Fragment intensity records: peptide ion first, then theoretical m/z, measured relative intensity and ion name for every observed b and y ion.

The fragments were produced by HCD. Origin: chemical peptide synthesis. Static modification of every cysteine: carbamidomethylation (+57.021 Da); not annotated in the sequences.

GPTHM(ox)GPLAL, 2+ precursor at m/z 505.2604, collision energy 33
pk 132.102 999 [y1+]
pk 155.081 87 [b2+]
pk 203.139 963 [y2+]
pk 256.129 22 [b3+]
pk 270.615 56 [b5++]
pk 299.126 59 [b6++]
pk 347.652 300 [b7++]
pk 393.188 133 [b4+]
pk 404.195 208 [b8++]
pk 413.276 28 [y4+]
pk 439.713 112 [b9++]
pk 540.224 301 [b5+]
pk 597.245 438 [b6+]
pk 694.298 65 [b7+]
pk 754.392 22 [y7+]
pk 807.382 739 [b8+]
pk 855.439 25 [y8+]
pk 878.419 429 [b9+]

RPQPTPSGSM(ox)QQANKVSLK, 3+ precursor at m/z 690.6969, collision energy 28
pk 147.113 242 [y1+]
pk 260.197 117 [y2+]
pk 347.229 171 [y3+]
pk 528.251 146 [b10++]
pk 580.320 289 [b5+]
pk 656.309 136 [b12++]
pk 691.828 999 [b13++]
pk 745.885 189 [y14++]
pk 759.472 163 [y7+]
pk 862.431 212 [b16++]
pk 887.531 125 [y8+]
pk 905.947 200 [b17++]
pk 962.489 204 [b18++]
pk 1055.494 145 [b10+]

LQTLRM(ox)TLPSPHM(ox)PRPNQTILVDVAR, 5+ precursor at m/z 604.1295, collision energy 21
pk 175.119 77 [y1+]
pk 242.150 778 [b2+]
pk 246.156 65 [y2+]
pk 280.164 155 [y5++]
pk 336.706 126 [y6++]
pk 345.224 161 [y3+]
pk 430.737 94 [b7++]
pk 460.251 643 [y4+]
pk 487.279 312 [b8++]
pk 559.320 654 [y5+]
pk 588.318 449 [y15+++]
pk 620.668 101 [y16+++]
pk 672.404 768 [y6+]
pk 682.030 999 [y18+++]
pk 711.035 94 [b18+++]
pk 739.926 159 [y13++]
pk 744.717 632 [b19+++]
pk 782.412 696 [b20+++]
pk 820.107 516 [b21+++]

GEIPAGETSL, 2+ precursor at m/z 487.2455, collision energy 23
pk 132.102 355 [y1+]
pk 187.071 239 [b2+]
pk 219.134 163 [y2+]
pk 300.155 197 [b3+]
pk 320.182 77 [y3+]
pk 654.309 73 [b7+]
pk 674.336 999 [y7+]
pk 755.357 69 [b8+]
pk 787.420 59 [y8+]

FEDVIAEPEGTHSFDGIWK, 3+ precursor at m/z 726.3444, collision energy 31
pk 147.113 156 [y1+]
pk 277.118 383 [b2+]
pk 333.192 184 [y2+]
pk 392.145 675 [b3+]
pk 491.214 159 [b4+]
pk 495.246 31 [y8++]
pk 503.298 109 [y4+]
pk 574.280 62 [y10++]
pk 604.298 26 [b5+]
pk 618.325 28 [y5+]
pk 687.328 999 [y12++]
pk 751.849 74 [y13++]
pk 765.393 20 [y6+]
pk 787.368 342 [y14++]
pk 843.910 271 [y15++]
pk 852.425 83 [y7+]
pk 893.444 63 [y16++]
pk 950.957 85 [y17++]
pk 989.484 75 [y8+]
pk 1015.479 31 [y18++]
pk 1090.532 30 [y9+]
pk 1147.553 61 [y10+]
pk 1276.596 29 [y11+]
pk 1373.648 252 [y12+]
pk 1573.728 23 [y14+]

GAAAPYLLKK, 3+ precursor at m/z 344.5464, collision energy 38
pk 129.066 904 [b2+]
pk 136.074 731 [Imm-Y]
pk 147.113 792 [y1+]
pk 200.103 261 [b3+]
pk 271.140 37 [b4+]
pk 275.208 999 [y2+]
pk 381.250 213 [y6++]
pk 388.292 528 [y3+]
pk 501.376 493 [y4+]
pk 664.439 573 [y5+]
pk 761.492 112 [y6+]

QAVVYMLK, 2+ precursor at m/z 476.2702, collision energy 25
pk 147.113 201 [y1+]
pk 200.103 129 [b2+]
pk 260.197 228 [y2+]
pk 299.171 60 [b3+]
pk 327.188 72 [y5++]
pk 376.722 55 [y6++]
pk 391.237 254 [y3+]
pk 554.301 999 [y4+]
pk 653.369 696 [y5+]
pk 752.438 413 [y6+]
pk 823.475 111 [y7+]

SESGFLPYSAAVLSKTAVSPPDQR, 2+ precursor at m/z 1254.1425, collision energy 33
pk 175.119 76 [y1+]
pk 217.082 68 [b2+]
pk 303.178 999 [y2+]
pk 304.114 32 [b3+]
pk 361.135 117 [b4+]
pk 418.204 35 [y3+]
pk 508.204 244 [b5+]
pk 515.257 76 [y4+]
pk 612.310 687 [y5+]
pk 621.288 129 [b6+]
pk 699.342 605 [y6+]
pk 718.341 25 [b7+]
pk 798.410 133 [y7+]
pk 813.944 46 [y16++]
pk 869.448 164 [y8+]
pk 944.002 483 [y18++]
pk 968.436 31 [b9+]
pk 970.495 334 [y9+]
pk 1000.544 112 [y19++]
pk 1039.473 39 [b10+]
pk 1098.590 160 [y10+]
pk 1110.510 44 [b11+]
pk 1146.105 32 [y22++]
pk 1185.622 421 [y11+]
pk 1209.579 24 [b12+]
pk 1298.706 436 [y12+]
pk 1322.663 31 [b13+]
pk 1397.775 225 [y13+]
pk 1468.812 224 [y14+]
pk 1539.849 158 [y15+]
pk 1626.881 160 [y16+]
pk 1638.837 27 [b16+]
pk 1789.944 54 [y17+]
pk 1808.943 25 [b18+]
pk 1886.997 424 [y18+]

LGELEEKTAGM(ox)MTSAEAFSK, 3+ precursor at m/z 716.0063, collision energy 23
pk 147.113 46 [y1+]
pk 171.113 310 [b2+]
pk 234.145 64 [y2+]
pk 300.155 640 [b3+]
pk 381.213 55 [y3+]
pk 413.239 291 [b4+]
pk 542.282 184 [b5+]
pk 559.746 61 [y10++]
pk 581.293 126 [y5+]
pk 588.284 412 [b11++]
pk 652.330 225 [y6+]
pk 653.805 150 [b12++]
pk 671.325 59 [b6+]
pk 704.328 441 [b13++]
pk 738.347 279 [y14++]
pk 739.362 794 [y7+]
pk 783.363 42 [b15++]
pk 802.868 614 [y15++]
pk 840.410 518 [y8+]
pk 867.390 999 [y16++]
pk 883.403 69 [b17++]
pk 923.932 940 [y17++]
pk 971.450 416 [y9+]
pk 988.453 285 [y18++]
pk 1016.964 602 [y19++]